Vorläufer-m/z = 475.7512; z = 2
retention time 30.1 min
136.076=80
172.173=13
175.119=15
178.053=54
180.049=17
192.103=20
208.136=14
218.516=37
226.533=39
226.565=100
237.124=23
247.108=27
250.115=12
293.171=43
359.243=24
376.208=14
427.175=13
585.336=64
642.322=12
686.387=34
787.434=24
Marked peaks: {"y1 +R": 175.119, "y3 +AI": 359.243, "y5 +PE": 585.336, "y5++": 293.171, "y6 +T": 686.387, "y7 +T": 787.434, "b2-H2O": 247.108, "a2": 237.124, "Y immonium": 136.076}
Proposed peptide: YTTPEAIR
Assignment confidence: 0.99
Formula: C42H67N11O14
Theoretical neutral mass: 949.4869 Da
Precursor error: +1.0 ppm
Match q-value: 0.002
Protein match: S8 family serine peptidase (NA23_05775, A0AAI8CLQ9)
Location: 395-402
Protein's organism: Fervidobacterium islandicum
Measured neutral mass: 949.488 Da
Residues the ladder does not order: P4-E5, A6-I7

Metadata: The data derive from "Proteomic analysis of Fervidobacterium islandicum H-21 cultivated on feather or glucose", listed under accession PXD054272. The sample was taken from Fervidobacterium islandicum. Sample details: strain: H-21; genome: CP126499. For digestion, trypsin was used. MS/MS acquired on Orbitrap Exploris 480.